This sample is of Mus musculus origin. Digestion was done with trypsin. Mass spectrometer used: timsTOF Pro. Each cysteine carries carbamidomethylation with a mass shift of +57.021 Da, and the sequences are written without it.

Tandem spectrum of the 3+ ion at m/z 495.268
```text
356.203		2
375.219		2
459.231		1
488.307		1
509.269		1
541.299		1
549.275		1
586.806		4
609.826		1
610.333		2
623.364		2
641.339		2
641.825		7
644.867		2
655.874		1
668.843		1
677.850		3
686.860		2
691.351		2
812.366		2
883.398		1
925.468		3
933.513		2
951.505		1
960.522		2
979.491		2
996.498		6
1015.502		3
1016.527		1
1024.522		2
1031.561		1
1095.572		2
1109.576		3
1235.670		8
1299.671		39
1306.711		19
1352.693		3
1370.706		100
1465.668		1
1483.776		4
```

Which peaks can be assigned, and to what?
375.22 y3; 488.31 y4; 1015.50 y9; 1299.67 y11; 1370.71 y12; 623.36 b6; 996.50 b9; 1109.58 b10; 1235.67 y11-CH4SO; 641.34 y11-H2O++; 641.83 y11-NH3++; 1306.71 y12-CH4SO; 1352.69 y12-H2O; 356.20 internal AQR

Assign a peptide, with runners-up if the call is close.
IAQRPGPM(+15.99)ELVEK
Match probability: 99%